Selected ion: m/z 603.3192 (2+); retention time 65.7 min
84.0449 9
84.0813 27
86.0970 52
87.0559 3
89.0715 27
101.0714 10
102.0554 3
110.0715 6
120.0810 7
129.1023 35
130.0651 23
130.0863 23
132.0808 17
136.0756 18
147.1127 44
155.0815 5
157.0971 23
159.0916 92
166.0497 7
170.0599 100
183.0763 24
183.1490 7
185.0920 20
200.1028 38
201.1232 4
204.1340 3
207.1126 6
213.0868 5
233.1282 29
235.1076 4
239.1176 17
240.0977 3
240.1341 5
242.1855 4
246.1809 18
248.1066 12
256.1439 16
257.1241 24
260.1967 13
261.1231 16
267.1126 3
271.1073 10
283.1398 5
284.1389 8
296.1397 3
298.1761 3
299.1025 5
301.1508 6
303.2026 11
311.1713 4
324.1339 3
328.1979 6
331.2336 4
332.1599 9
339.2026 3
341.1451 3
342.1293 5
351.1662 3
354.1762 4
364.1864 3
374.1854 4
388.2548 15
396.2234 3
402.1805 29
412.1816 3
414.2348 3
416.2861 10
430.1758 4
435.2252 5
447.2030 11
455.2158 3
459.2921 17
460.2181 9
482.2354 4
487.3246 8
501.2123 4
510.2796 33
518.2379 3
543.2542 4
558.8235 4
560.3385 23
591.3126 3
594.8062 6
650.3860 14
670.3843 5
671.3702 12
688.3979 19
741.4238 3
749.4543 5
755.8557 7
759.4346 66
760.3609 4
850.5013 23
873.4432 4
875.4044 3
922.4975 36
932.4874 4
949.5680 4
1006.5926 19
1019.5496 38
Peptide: KSPNDFALWK
P(correct): 0.50
Runners-up: something else 0.50
Measured neutral mass: 1204.624 Da
Assigned peaks:
| m/z | ion |
|---|---|
| 84.08 | imm(K-NH3) |
| 86.10 | imm(L/I) |
| 87.06 | imm(N) |
| 120.08 | imm(F) |
| 129.10 | y1-H2O |
| 130.09 | y1-NH3 |
| 147.11 | y1 |
| 159.09 | imm(W) |
| 594.81 | prec-NH3++ |
| 760.36 | b7 |
| 873.44 | b8 |

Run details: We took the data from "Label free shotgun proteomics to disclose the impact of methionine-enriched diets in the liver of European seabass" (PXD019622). Source organism: Dicentrarchus labrax. Proteolysis was carried out with trypsin. Spectra were acquired on Q Exactive.